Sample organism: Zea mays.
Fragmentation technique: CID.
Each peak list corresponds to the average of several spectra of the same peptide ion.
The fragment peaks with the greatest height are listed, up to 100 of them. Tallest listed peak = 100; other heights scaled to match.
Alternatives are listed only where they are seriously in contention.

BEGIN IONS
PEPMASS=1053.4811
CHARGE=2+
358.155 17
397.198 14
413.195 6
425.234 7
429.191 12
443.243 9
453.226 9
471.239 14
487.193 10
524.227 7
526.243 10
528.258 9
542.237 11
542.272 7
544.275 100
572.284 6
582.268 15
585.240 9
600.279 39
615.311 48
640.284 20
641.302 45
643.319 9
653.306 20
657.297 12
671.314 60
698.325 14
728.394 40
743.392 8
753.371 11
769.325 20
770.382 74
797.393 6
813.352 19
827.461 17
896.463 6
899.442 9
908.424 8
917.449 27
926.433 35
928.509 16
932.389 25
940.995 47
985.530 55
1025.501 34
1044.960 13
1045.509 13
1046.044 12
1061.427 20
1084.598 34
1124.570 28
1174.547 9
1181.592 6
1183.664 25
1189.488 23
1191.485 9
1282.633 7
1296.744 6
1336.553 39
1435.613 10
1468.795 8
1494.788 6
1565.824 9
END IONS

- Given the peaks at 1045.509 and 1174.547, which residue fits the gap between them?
  The peaks are 129.038 apart, matching glutamate (E) with residue mass 129.043.

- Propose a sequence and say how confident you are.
  ELDLEAVFQEYENESYK
How sure: firm
Next best: nothing close

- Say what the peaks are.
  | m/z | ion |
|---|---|
| 397.198 | y3 |
| 526.243 | y4 |
| 640.284 | y5 |
| 769.325 | y6 |
| 932.389 | y7 |
| 1061.427 | y8 |
| 1189.488 | y9 |
| 1336.553 | y10 |
| 1435.613 | y11 |
| 358.155 | b3 |
| 471.239 | b4 |
| 600.279 | b5 |
| 671.314 | b6 |
| 770.382 | b7 |
| 917.449 | b8 |
| 1045.509 | b9 |
| 1174.547 | b10 |
| 453.226 | b4-H2O |
| 582.268 | b5-H2O |
| 653.306 | b6-H2O |
| 899.442 | b8-H2O |
| 443.243 | a4 |
| 572.284 | a5 |
| 643.319 | a6 |
| 1044.960 | precursor-NH3++ |
| 429.191 | internal DLEA |

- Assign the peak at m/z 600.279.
  The ion b5 accounts for m/z 600.279: the first 5 residues (ELDLE), charge 1+.

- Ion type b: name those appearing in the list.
  b3, b4, b5, b6, b7, b8, b9 and b10.